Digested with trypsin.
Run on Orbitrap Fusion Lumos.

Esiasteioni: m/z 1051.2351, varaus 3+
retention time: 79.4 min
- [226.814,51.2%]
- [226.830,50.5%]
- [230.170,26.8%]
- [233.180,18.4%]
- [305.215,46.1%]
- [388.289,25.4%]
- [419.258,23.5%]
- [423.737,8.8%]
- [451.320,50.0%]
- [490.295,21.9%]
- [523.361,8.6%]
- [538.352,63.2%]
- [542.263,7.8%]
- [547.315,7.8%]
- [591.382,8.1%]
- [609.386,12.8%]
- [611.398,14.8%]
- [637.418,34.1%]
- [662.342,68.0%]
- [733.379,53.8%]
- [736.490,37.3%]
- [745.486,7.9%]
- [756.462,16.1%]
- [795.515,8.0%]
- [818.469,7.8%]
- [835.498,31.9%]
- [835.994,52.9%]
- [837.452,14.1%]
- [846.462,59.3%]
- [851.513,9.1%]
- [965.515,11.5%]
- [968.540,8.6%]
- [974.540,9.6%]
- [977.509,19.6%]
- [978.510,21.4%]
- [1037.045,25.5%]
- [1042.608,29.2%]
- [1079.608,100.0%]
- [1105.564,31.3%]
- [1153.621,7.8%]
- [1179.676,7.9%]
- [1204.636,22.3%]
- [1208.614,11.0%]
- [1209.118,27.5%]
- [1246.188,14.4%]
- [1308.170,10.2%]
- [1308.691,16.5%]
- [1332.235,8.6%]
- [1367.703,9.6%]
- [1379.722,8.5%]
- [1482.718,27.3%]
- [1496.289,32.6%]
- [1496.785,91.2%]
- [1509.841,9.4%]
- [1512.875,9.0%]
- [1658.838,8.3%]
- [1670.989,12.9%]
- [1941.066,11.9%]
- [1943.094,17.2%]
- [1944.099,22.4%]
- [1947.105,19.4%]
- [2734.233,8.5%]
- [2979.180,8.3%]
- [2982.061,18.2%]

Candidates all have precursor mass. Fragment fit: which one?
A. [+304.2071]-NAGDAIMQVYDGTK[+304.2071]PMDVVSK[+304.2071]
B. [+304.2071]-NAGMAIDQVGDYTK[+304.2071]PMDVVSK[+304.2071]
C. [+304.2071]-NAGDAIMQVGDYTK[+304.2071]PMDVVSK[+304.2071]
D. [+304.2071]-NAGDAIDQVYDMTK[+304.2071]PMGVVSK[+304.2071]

A: [+304.2071]-NAGDAIMQVYDGTK[+304.2071]PMDVVSK[+304.2071].

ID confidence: 99%
Peaks accounted for: 305.215 = cleaved tag | 419.258 = b1 | 451.320 = y1 | 490.295 = b2 | 538.352 = y2 | 542.263 = int. PMDVV | 547.315 = b3 | 591.382 = int. GTK[+304.2071] | 637.418 = y3 | 662.342 = b4 | 733.379 = b5 | 736.490 = y4 | 756.462 = y8++ | 818.469 = a6 | 835.498 = y10++ | 835.994 = y10++ isotope | 846.462 = b6 | 851.513 = y5 | 965.515 = y6-NH3 | 974.540 = y12++ | 977.509 = b7 | 978.510 = b7 isotope | 1037.045 = b14++ | 1079.608 = y7 | 1105.564 = b8 | 1153.621 = y15++ | 1204.636 = b9 | 1208.614 = b17++ | 1209.118 = b17++ isotope | 1367.703 = b10 | 1482.718 = b11